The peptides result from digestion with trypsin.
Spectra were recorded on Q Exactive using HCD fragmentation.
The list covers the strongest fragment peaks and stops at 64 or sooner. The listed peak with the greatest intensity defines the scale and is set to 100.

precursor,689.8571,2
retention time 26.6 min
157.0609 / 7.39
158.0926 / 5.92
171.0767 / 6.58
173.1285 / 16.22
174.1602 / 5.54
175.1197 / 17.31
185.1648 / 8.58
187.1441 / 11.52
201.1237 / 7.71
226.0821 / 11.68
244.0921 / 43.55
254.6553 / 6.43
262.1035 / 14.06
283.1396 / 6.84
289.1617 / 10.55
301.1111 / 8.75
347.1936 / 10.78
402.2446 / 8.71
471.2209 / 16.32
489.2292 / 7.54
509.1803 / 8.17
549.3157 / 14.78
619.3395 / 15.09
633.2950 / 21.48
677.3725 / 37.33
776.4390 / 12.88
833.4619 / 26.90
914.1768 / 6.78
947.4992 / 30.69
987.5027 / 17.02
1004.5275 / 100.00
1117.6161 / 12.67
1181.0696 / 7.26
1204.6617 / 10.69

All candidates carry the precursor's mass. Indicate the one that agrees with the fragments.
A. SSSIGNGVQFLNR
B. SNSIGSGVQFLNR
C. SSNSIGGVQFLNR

A = SSSIGNGVQFLNR. Match counts for b and y ions: 12 for A, 7 for B and 9 for C.

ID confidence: 0.99
Ions assigned:
157.0609  b2-H2O
158.0926  y1-NH3
173.1285  internal SI-CO
175.1197  y1
201.1237  internal SI
244.0921  b3-H2O
262.1035  b3
289.1617  y2
402.2446  y3
549.3157  y4
677.3725  y5
776.4390  y6
833.4619  y7
947.4992  y8
987.5027  y9-NH3
1004.5275  y9
1117.6161  y10
1204.6617  y11